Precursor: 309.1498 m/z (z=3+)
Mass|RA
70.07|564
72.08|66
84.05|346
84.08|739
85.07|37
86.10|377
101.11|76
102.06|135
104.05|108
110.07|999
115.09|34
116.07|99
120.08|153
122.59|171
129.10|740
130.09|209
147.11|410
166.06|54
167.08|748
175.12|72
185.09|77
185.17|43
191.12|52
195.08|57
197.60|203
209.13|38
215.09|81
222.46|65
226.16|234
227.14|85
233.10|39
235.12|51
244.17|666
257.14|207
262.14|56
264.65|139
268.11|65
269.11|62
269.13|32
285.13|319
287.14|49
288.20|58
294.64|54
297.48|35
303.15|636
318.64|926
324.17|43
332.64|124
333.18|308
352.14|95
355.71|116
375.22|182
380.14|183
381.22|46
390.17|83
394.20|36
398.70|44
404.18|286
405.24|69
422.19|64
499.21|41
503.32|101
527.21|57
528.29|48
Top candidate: EMHFHPK
Match confidence: 99%
PTMs: none | Molecular formula: C42H60N12O10S | Monoisotopic mass: 924.4276 Da | Matched intensity: 66% | Observed mass: 924.428 Da
Assigned peaks: Imm-P 70.07; Imm-E-H2O 84.05; Imm-K-NH3 84.08; Imm-K 101.11; a1+ 102.06; Imm-M 104.05; Imm-H 110.07; Imm-F 120.08; y2++ 122.59; y1-H2O+ 129.10; y1-NH3+ 130.09; y1+ 147.11; y3++ 191.12; y5+++ 222.46; y2-H2O+ 226.16; y2-NH3+ 227.14; a2+ 233.10; int HP 235.12; y2+ 244.17; int HF-CO 257.14; y4++ 264.65; int MH 269.11; int HF 285.13; precursor-H2O+++ 303.15; b5-H2O++ 332.64; y5++ 333.18; b3-H2O+ 380.14; y3+ 381.22; b6++ 390.17; y6++ 398.70; int HFH 422.19; b4-H2O+ 527.21; y4+ 528.29

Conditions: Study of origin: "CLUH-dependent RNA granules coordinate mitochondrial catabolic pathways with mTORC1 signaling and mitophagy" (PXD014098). Origin (species): Mus musculus. The digestion used trypsin. Instrument: Q Exactive (fragmentation by HCD).